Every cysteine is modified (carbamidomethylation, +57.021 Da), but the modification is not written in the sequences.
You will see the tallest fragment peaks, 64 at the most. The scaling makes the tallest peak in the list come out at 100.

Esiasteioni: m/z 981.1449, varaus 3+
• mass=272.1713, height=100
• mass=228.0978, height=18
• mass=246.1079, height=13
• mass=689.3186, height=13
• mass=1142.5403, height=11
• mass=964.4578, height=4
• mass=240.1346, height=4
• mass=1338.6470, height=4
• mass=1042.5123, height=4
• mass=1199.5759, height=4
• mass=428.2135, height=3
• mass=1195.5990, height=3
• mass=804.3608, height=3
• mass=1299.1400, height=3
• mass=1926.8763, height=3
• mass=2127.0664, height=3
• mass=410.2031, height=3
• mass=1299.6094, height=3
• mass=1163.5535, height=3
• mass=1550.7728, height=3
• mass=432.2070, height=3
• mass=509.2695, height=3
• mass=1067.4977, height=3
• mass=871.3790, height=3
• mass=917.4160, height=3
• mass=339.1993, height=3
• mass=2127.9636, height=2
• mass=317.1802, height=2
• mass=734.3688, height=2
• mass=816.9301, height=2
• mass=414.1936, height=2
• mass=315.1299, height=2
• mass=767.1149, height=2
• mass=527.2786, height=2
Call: SSAVSLAENGVMAEEKPVPQLN[Deamidated]GSTGDPR (probable)
Mass error: -0.2 ppm
Explained intensity: 78%
Backbone bonds with an ion: 9 of 28
Protein: Constitutive coactivator of PPAR-gamma-like protein 1 (FAM120A, Q6A0A9)
Species: Mus musculus
Neutral mass: 2940.413 Da
Stretches of unproven order: S1-A3, L6-A7, E8-K16, P17-V18, P19-Q20, L21-N22, G23-D27, P28-R29
Fragment annotation: 228.10 is b3-H2O+ | 246.11 is b3+ | 272.17 is y2+ | 315.13 is internal AEN | 339.20 is internal PQL | 414.19 is b5-H2O+ | 428.21 is internal LAEN | 432.21 is b5+ | 527.28 is b6-H2O+ | 689.32 is y7+ | 917.42 is y9+ | 1142.54 is y11+ | 1163.55 is y22++ | 1199.58 is b13-H2O+ | 1299.14 is y25++ | 1338.65 is y13+

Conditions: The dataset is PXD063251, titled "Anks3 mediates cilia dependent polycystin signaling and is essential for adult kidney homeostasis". Taxonomy: Mus musculus. Sample conditions: strain: Pkd1 flox/flox; Pax8rtTA; TetOCre; material: primary kidney cell culture; extract: anti-Anks3 immunoprecipitate, 75 kDa gel band. Proteolysis was carried out with trypsin. The peptides were measured on Q Exactive Plus.